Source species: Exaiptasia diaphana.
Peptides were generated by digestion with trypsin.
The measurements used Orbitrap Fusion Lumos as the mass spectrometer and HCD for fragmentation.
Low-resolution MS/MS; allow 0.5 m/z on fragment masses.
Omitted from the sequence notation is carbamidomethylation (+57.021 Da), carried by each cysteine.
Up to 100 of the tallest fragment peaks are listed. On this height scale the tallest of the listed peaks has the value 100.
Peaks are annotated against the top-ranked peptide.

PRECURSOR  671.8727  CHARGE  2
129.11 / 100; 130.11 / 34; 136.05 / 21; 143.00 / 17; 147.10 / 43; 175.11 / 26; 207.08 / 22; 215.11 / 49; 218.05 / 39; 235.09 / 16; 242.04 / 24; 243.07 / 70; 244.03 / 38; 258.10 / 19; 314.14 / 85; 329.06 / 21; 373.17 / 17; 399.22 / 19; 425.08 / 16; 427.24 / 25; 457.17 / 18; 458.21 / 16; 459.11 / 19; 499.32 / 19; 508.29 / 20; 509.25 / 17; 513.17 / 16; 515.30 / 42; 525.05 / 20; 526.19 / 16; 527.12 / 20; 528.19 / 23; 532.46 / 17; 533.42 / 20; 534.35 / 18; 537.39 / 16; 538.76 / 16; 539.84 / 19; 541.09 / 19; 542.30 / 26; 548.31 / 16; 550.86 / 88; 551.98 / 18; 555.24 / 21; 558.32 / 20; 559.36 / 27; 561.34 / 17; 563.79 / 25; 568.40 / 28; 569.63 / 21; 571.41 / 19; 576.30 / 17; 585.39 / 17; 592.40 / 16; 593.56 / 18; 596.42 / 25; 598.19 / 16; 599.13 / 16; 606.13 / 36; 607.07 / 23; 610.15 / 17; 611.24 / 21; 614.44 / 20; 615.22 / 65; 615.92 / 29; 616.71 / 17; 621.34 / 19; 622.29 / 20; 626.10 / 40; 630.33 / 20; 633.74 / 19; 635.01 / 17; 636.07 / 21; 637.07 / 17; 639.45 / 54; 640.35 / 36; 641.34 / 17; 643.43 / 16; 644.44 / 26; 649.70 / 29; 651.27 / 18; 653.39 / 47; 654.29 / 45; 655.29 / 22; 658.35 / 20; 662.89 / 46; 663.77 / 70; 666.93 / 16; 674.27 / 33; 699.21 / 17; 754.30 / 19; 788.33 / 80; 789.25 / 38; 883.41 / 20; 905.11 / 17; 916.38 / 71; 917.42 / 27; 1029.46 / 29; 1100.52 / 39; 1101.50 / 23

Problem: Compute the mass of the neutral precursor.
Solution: 1341.731 Da [(m/z − 1.00728) × 2].

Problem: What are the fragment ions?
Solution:
  129.11 y1-H2O
  147.10 y1
  215.11 a2
  218.05 y2
  243.07 b2
  314.14 b3
  399.22 a4
  427.24 b4
  457.17 y4-H2O
  515.30 y9(2+)
  550.86 y10(2+)
  555.24 b5
  615.22 y11(2+)
  662.89 precursor-H2O(2+)
  663.77 precursor-NH3(2+)
  674.27 y6
  788.33 y7
  789.25 y7 M+1
  916.38 y8
  917.42 y8 M+1
  1029.46 y9
  1100.52 y10
  1101.50 y10 M+1

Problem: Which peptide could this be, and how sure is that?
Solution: LEALKNAQQEAK - firm, 99%

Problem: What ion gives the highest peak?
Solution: The signal at m/z 129.11 is annotated y1-H2O: the last residue (K), charge 1+ after loss of water.